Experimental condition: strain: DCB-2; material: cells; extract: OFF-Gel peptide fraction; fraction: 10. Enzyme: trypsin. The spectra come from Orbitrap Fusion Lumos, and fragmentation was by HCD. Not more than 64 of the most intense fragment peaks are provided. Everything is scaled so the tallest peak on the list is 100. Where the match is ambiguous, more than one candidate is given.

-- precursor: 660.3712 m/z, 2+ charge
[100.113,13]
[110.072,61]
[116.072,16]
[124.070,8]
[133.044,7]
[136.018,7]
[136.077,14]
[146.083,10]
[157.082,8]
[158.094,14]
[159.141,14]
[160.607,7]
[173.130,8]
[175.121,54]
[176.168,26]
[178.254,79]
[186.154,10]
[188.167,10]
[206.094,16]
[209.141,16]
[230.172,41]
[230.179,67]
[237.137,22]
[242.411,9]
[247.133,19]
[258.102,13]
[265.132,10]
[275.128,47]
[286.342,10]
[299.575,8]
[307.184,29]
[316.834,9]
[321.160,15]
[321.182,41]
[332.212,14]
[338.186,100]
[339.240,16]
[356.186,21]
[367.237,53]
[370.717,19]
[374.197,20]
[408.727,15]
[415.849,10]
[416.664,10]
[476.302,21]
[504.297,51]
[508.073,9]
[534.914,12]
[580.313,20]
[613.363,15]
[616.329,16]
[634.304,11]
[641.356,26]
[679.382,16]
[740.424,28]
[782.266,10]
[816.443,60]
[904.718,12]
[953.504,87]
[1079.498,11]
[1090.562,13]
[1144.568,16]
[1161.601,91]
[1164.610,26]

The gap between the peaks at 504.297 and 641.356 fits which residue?
A difference of 137.059 is observed; it matches histidine (H), residue mass 137.059.

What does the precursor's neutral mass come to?
The m/z less the proton mass (1.00728), all multiplied by 2, is 1318.728 Da.

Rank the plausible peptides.
[+229.1629]-HHHVIEYR - 99%

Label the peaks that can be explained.
| m/z | ion |
|---|---|
| 175.121 | y1 +R |
| 338.186 | y2 +Y |
| 580.313 | y4 +IE |
| 679.382 | y5 +V |
| 816.443 | y6 +H |
| 408.727 | y6²⁺ |
| 953.504 | y7 +H |
| 367.237 | b1 +[+229.1629]-H |
| 504.297 | b2 +H |
| 641.356 | b3 +H |
| 740.424 | b4 +V |
| 370.717 | b4²⁺ |
| 158.094 | y1-NH3 |
| 321.160 | y2-NH3 |
| 339.240 | a1 |
| 476.302 | a2 |
| 613.363 | a3 |
| 209.141 | int(HV-CO) |
| 237.137 | int(HV) |
| 247.133 | int(HH-CO) |
| 275.128 | int(HH) |
| 374.197 | int(HHV) |
| 110.072 | imm(H) |
| 136.077 | imm(Y) |
| 230.172 | cleaved tag |